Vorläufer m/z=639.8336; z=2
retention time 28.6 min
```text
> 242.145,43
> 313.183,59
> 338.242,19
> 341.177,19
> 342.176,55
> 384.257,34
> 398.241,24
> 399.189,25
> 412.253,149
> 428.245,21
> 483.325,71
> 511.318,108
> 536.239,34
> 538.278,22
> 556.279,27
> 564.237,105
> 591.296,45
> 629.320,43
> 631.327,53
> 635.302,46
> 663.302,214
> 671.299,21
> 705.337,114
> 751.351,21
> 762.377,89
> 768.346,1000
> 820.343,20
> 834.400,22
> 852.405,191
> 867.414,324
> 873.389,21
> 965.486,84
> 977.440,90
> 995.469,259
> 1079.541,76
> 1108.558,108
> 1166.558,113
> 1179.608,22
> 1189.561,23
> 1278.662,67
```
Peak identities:
y3 342.176
y5 556.279
y6 671.299
y7 768.346
y8 867.414
y9 995.469
y10 1108.558
y11 1179.608
b4 412.253
b5 511.318
a4 384.257
a5 483.325
precursor-NH3²⁺ 631.327
precursor 1278.662
internal ALQ 313.183
internal PDDVH 564.237
internal PDDVHV 663.302
Best candidate: VALQVPDDVHVS
Chance of being right: 99%
Modifications: none
Precursor error: -7.0 ppm
Intensity explained: 69%
Bond coverage: 8 of 11
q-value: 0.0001
Protein: Lon protease homolog, mitochondrial (PIM1, A0A9W4UK69)
Residues: 837-848
Taxon: Periconia digitata
Precursor neutral mass: 1277.653 Da

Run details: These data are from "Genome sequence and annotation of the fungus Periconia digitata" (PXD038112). Sample from Periconia digitata. Conditions of this sample: strain: Y3 (CNCM I-4278); material: mycelium. For digestion, trypsin was used. Analysis was carried out on timsTOF Pro.